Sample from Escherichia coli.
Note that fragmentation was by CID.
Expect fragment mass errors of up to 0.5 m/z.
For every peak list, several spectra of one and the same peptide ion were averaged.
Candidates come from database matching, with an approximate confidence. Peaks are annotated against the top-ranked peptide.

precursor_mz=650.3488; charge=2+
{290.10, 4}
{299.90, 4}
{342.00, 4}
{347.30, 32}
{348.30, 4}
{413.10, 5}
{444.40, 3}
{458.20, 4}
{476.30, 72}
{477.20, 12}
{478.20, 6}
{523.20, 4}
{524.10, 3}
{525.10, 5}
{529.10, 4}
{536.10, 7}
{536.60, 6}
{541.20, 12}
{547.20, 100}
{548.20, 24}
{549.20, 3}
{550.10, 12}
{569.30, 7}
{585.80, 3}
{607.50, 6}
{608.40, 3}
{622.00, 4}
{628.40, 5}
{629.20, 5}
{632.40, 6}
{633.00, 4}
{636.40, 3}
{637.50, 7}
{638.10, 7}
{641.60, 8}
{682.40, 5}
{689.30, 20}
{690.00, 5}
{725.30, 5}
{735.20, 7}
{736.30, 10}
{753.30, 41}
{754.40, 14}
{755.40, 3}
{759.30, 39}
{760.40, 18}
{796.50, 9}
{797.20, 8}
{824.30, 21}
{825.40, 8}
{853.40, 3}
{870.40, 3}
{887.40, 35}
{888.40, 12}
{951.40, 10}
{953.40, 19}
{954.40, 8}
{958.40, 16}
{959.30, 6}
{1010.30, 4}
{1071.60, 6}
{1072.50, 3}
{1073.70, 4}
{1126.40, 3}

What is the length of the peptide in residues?
Number of residues: 12.

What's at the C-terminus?
Arginine, symbol R.

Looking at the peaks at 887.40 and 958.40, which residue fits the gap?
Gap 71.00: alanine (A), residue mass 71.04.

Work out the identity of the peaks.
y(2) 290.10, y(4) 476.30, y(5) 547.20, y(7) 759.30, y(8) 887.40, y(9) 958.40, y(10) 1071.60, b(4) 413.10, b(5) 541.20, b(7) 753.30, b(8) 824.30, b(9) 953.40, y(4)-H2O 458.20, y(5)-H2O 529.10, y(8)-NH3 870.40, b(5)-H2O 523.20, b(7)-NH3 736.30, y(4) M+1 477.20, y(5) M+1 548.20, b(7) M+1 754.40, y(7) M+1 760.40, b(8) M+1 825.40, y(8) M+1 888.40, b(9) M+1 954.40, y(9) M+1 959.30, y(10) M+1 1072.50

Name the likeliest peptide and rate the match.
LDLAQLVAEGDR, very strong